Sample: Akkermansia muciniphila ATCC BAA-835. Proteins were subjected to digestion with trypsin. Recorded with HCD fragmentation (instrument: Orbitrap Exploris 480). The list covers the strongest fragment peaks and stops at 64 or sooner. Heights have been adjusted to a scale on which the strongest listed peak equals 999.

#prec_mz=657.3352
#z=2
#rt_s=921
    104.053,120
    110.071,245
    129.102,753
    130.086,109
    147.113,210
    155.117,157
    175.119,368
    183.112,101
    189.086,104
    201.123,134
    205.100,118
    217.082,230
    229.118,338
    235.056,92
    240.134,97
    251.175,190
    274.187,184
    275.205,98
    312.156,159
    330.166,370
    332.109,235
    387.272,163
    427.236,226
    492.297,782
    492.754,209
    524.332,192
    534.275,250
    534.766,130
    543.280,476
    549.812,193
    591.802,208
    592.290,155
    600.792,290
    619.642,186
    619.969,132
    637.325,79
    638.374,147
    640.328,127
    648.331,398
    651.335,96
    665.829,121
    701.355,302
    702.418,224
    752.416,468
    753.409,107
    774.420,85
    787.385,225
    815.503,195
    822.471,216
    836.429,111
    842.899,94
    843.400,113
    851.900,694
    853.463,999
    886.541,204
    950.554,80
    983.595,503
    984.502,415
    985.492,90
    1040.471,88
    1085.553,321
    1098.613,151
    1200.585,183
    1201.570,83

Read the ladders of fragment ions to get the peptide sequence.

Precursor record: m/z 657.3352 | charge 2+ | neutral mass 1312.656 Da.

Reading from the C-terminal end, the y series starts at water plus a proton (19.018):
y1 175.119: +156.101 = R
y2 274.187: +99.068 = V
y3 387.272: +113.085 = L/I
y4 524.332: +137.060 = H
y5 638.374: +114.042 = N
y6 752.416: +114.042 = N
y7 853.463: +101.047 = T
y8 984.502: +131.039 = M
y9 1085.553: +101.051 = T
y10 1200.585: +115.032 = D
Subtracting the last y ion from MH+: 113.08 = L/I

Reading the b ions from the N-terminus, with a proton (1.007) as the start:
b2 229.118: +228.111 = a gap (could be D + L/I, or E + V, or M + P, in either order)
b3 330.166: +101.048 = T

The peptide comes out as LDTMTNNHLVR, calculated mass 1312.656 Da. Caveat: nothing in these steps tells L from I.

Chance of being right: 99%
Assigned peaks: immonium M 104.053; immonium H 110.071; y1 175.119; a2 201.123; b2 229.118; y2 274.187; b3-H2O 312.156; b3 330.166; y3 387.272; y7 2+ 427.236; y8 2+ 492.754; y4 524.332; y9-H2O 2+ 534.275; y9-NH3 2+ 534.766; y9 2+ 543.280; y10 2+ 600.792; y5 638.374; p-H2O 2+ 648.331; y6 752.416; y7-NH3 836.429; y7 853.463; y8 984.502; y9 1085.553; y10 1200.585
Probable co-eluting peptide: TDDPALNAELKK, charge 2, m/z 657.85; its peaks: y1 147.113; b2 217.082; y2 275.205; b3 332.109; y6 702.418; y7 815.503; y8 886.541; y10 1098.613